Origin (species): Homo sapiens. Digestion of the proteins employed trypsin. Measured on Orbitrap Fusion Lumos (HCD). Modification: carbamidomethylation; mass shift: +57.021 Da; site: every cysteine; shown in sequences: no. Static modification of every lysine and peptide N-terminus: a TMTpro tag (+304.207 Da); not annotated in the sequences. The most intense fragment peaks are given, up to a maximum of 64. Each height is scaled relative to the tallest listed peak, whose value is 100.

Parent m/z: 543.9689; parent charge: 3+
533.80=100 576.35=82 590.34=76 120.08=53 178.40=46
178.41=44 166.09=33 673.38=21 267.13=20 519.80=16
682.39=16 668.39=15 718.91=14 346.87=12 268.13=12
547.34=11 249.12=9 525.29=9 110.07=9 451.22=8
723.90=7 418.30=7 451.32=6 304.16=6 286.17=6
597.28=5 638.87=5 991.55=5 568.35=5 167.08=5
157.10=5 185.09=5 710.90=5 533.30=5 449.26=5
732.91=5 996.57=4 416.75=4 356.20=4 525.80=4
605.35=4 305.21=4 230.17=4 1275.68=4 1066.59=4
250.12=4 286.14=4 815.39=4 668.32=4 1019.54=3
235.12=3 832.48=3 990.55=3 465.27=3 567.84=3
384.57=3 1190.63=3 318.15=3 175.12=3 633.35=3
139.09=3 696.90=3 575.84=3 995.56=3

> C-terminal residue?
F (phenylalanine).

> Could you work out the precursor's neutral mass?
1628.885 Da = 3 × (m/z − 1.00728).

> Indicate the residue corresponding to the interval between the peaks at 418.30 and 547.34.
Gap: 129.04 | Match: glutamate (E) | Residue mass: 129.04

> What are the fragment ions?
166.09 y1; 267.13 y2; 451.22 y4; 418.30 b1; 547.34 b2; 832.48 b4; 416.75 b4++; 465.27 b5++; 1066.59 b6; 533.80 b6++; 590.34 b7++; 638.87 b8++; 682.39 b9++; 732.91 b10++; 249.12 y2-H2O; 525.29 b6-NH3++; 673.38 b9-H2O++; 723.90 b10-H2O++; 157.10 internal PS-CO; 167.08 internal PS-H2O; 185.09 internal PS; 235.12 internal PH; 268.13 internal PST-H2O; 286.14 internal PST; 110.07 Imm-H; 120.08 Imm-F; 305.21 whole tag

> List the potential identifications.
LEERPHLPSTF [high]

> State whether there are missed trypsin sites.
No.

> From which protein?
CCR4-NOT transcription complex subunit 2 (CNOT2, Q9NZN8), residues 521 to 531.

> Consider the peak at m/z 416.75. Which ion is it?
m/z 416.75 is assigned as b4++, that is, the first 4 residues (LEER), charge 2+.